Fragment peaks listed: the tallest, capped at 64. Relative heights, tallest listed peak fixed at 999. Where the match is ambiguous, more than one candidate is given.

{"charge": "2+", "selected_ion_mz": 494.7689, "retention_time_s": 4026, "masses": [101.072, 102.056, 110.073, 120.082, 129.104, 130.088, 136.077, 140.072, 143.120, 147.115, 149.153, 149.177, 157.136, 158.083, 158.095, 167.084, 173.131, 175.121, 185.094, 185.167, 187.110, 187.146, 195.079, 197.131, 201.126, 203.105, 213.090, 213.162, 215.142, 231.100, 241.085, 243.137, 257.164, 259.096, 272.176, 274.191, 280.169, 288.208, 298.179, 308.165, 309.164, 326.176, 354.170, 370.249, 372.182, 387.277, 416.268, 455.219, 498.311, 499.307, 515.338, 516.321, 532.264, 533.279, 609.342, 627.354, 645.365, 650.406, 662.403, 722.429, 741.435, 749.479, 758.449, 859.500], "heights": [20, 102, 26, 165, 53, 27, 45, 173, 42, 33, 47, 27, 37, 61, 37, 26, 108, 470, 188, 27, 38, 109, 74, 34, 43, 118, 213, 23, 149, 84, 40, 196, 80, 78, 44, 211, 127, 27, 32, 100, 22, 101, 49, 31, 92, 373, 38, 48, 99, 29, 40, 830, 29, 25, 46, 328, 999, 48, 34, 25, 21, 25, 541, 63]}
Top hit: ETLEELVR
Probability: 0.99
Could also be: none
Formula: C42H73N11O16
Theoretical neutral mass: 987.5237 Da
Mass error: -0.4 ppm
Share of listed intensity explained: 74%
Bonds covered: 7 of 7
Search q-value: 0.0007
Observed mass: 987.523 Da
Stretches of unproven order: none
Marked peaks: 645.365 [y5]; 516.321 [y4]; 758.449 [y6]; 175.121 [y1]; 387.277 [y3]; 627.354 [y5-H2O]; 213.090 [b2-H2O]; 274.191 [y2]; 243.137 [LE internal]; 215.142 [TL internal]; 203.105 [a2]; 187.146 [TL-CO internal]; 102.056 [a1]; 326.176 [b3-H2O]; 498.311 [y4-H2O]; 372.182 [LEE internal]; 231.100 [b2]; 257.164 [y2-NH3]; 259.096 [EE internal]; 859.500 [y7]; 354.170 [LEE-H2O internal]; 455.219 [b4-H2O]; 241.085 [EE-H2O internal]; 158.095 [y1-NH3]; 197.131 [TL-H2O internal]; 370.249 [y3-NH3]; 185.167 [LV-CO internal]; 213.162 [LV internal]

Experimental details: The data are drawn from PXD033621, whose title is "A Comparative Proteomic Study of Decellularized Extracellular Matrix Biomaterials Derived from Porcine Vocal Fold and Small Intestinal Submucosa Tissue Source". Organism(s): Sus scrofa. Conditions of this sample: material: small intestinal submucosa; treatment: decellularized (commercial). Proteolysis was carried out with trypsin. The mass spectrometer used for acquisition was Orbitrap Fusion.